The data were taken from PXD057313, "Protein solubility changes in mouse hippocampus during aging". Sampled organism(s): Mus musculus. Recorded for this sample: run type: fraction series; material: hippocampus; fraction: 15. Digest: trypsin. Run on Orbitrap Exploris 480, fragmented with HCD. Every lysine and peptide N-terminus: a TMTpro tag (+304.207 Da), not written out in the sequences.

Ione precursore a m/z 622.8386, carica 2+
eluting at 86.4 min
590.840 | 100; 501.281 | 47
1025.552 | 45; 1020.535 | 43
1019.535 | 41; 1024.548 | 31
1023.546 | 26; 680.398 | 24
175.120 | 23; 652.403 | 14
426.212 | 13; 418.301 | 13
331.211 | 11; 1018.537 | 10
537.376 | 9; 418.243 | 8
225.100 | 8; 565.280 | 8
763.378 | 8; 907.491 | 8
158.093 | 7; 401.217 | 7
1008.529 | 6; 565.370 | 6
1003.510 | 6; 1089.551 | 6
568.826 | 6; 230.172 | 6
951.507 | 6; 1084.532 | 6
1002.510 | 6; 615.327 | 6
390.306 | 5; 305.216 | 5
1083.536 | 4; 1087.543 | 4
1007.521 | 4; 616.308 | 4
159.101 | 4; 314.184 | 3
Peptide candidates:
- LFDM[+15.9949]SGVR [confident, 99%]
Mods: oxidation on M4; Share of listed intensity explained: 52%; Bond coverage: 6 of 7; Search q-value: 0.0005; Protein: WD repeat-containing protein 37 (Wdr37, Q8CBE3); Species: Mus musculus; Observed mass: 1243.663 Da; Residues the ladder does not order: G6-V7
Annotated peaks: y1 at 175.120, y3 at 331.211, y4 at 418.243, y5 at 565.280, b1 at 418.301, b2 at 565.370, b3 at 680.398, y1-NH3 at 158.093, y3-NH3 at 314.184, y4-NH3 at 401.217, y5-CH4SO at 501.281, y6-CH4SO at 616.308, y7-CH4SO at 763.378, b6-CH4SO at 907.491, a1 at 390.306, a2 at 537.376, a3 at 652.403, prec-CH4SO++ at 590.840, tag ion at 305.216